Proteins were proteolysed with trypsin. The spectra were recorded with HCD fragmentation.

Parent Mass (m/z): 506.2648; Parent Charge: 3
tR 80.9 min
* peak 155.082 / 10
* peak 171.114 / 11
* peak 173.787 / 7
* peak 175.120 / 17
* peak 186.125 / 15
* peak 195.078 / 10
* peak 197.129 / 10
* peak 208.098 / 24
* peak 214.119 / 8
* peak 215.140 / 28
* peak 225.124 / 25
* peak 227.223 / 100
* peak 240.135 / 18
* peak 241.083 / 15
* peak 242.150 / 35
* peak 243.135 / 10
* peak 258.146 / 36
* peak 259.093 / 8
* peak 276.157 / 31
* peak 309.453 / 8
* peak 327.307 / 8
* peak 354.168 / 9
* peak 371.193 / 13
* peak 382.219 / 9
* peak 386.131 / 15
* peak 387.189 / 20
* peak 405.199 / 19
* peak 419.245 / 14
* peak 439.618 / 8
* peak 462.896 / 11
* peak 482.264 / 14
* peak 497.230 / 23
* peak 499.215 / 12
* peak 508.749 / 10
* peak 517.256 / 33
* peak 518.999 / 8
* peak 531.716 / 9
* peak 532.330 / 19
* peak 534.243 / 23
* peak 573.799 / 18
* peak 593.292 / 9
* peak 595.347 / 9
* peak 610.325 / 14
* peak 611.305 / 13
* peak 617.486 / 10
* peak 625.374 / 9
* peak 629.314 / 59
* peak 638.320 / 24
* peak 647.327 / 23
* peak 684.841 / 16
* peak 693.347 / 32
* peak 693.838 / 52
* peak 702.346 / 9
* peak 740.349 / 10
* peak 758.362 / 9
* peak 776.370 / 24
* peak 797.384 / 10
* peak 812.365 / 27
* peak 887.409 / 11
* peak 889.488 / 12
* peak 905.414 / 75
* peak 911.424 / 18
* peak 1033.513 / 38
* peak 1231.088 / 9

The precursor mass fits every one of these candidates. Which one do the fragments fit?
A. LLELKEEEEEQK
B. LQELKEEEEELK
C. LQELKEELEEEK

LQELKEELEEEK, option C. Per candidate, the matched b and y ions number 1 for A, 10 for B and 13 for C.

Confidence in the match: 0.99
Fragment annotation:
int. EL-CO: 215.140
b2-NH3: 225.124
int. EE-H2O: 241.083
b2: 242.150
int. EL: 243.135
y2-H2O: 258.146
int. EE: 259.093
y2: 276.157
b3-NH3: 354.168
b3: 371.193
y3-H2O: 387.189
y3: 405.199
y8-NH3(2+): 508.749
y8(2+): 517.256
y4: 534.243
y9(2+): 573.799
b5-NH3: 595.347
y5-H2O: 629.314
y10(2+): 638.320
y5: 647.327
y11-H2O(2+): 693.347
y11-NH3(2+): 693.838
y11(2+): 702.346
y6-H2O: 758.362
y6: 776.370
y7-H2O: 887.409
y7: 905.414
y8: 1033.513